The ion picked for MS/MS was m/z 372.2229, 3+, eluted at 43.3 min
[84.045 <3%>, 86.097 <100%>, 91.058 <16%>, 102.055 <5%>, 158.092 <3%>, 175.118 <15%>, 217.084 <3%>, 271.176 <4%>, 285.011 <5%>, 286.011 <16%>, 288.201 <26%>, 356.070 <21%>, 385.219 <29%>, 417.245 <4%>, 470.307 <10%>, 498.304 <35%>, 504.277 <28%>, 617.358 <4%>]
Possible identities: {"RVELLSELR": "very high"}
Modifications: none
Cleavages seen: 6 of 8
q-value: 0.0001
Source protein: Excinuclease ABC subunit UvrB (uvrB, A0ACD4BAM0)
Neutral mass: 1113.647 Da
Order taken from the database: R1-E3
Labelled peaks:
- 175.118: y1
- 288.201: y2
- 417.245: y3
- 504.277: y4
- 617.358: y5
- 385.219: b3
- 498.304: b4
- 158.092: y1-NH3
- 271.176: y2-NH3
- 470.307: a4
- 217.084: SE internal
- 84.045: E-H2O immonium
- 86.097: L/I immonium
- 102.055: E immonium

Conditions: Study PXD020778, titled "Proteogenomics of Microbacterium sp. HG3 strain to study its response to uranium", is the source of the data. Sample origin: Microbacterium sp. The sample: strain: HG3. The digest was prepared with trypsin. Instrument: Q Exactive HF.